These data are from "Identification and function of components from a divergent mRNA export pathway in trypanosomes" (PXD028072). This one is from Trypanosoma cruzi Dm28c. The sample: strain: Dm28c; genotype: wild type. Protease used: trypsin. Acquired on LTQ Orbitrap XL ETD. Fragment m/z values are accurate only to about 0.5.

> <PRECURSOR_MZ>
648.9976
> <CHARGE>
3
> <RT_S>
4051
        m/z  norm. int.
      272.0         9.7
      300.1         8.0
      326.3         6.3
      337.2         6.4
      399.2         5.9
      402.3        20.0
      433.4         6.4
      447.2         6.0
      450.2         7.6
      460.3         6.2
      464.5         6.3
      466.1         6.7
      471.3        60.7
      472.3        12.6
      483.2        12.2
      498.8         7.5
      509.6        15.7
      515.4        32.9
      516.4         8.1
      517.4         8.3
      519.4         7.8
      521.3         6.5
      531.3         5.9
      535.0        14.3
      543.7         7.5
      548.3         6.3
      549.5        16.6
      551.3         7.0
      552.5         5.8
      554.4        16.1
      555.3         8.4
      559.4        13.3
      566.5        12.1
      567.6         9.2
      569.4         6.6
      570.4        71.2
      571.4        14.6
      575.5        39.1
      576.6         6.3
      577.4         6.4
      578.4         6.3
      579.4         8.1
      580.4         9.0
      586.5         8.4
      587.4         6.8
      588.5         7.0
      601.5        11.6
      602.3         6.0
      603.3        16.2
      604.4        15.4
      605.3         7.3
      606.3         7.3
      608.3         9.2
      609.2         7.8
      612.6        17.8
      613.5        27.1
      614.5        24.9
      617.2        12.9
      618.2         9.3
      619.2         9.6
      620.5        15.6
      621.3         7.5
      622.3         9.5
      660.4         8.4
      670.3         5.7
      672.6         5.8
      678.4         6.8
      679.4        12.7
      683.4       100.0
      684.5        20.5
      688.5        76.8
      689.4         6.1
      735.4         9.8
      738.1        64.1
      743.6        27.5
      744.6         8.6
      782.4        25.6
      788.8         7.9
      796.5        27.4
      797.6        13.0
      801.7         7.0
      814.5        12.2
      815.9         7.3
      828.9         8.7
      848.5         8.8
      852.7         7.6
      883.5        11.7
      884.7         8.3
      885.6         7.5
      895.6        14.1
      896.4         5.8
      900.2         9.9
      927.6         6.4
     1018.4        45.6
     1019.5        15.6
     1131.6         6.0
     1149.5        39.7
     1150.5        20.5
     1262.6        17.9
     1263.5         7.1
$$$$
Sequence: no confident match
Precursor neutral mass: 1943.971 Da